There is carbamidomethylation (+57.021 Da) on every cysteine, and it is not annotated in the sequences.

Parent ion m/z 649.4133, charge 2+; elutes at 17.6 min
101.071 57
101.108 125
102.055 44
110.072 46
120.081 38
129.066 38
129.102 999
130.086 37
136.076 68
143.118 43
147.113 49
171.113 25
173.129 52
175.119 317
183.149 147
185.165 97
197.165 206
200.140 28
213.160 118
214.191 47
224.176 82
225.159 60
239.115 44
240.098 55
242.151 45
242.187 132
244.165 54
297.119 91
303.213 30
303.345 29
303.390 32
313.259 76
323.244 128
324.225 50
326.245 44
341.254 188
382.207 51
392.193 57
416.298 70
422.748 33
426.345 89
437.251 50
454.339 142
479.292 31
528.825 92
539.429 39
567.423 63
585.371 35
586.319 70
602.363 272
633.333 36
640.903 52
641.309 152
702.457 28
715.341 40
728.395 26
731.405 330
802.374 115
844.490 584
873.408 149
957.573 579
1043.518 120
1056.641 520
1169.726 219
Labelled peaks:
844.490 → y7
957.573 → y8
1056.641 → y9
731.405 → y6
175.119 → y1
341.254 → b3
454.339 → b4
242.187 → b2
323.244 → b3-H2O
101.108 → imm. K
213.160 → internal VL
185.165 → internal VL-CO
528.825 → y9(2+)
426.345 → a4
224.176 → b2-H2O
313.259 → a3
136.076 → imm. Y
567.423 → b5
225.159 → b2-NH3
640.903 → precursor-NH3(2+)
324.225 → b3-NH3
214.191 → a2
110.072 → imm. H
326.245 → internal VLL
539.429 → a5
422.748 → y7(2+)
479.292 → y8(2+)
303.213 → y2
Call: IKVLLHAYGKR
Posterior probability: 80%
Not ruled out: KIVLLHAYGKR (confidence 10%)
Two adjacent residues could be the other way round.

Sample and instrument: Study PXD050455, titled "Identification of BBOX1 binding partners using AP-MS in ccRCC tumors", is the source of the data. Sample from Homo sapiens. Sample conditions: material: cell-derived xenograft tumor; extract: HA-agarose immunoprecipitate, tryptic digest. The proteins underwent trypsin digestion. Instrument and fragmentation method: Q Exactive HF, HCD.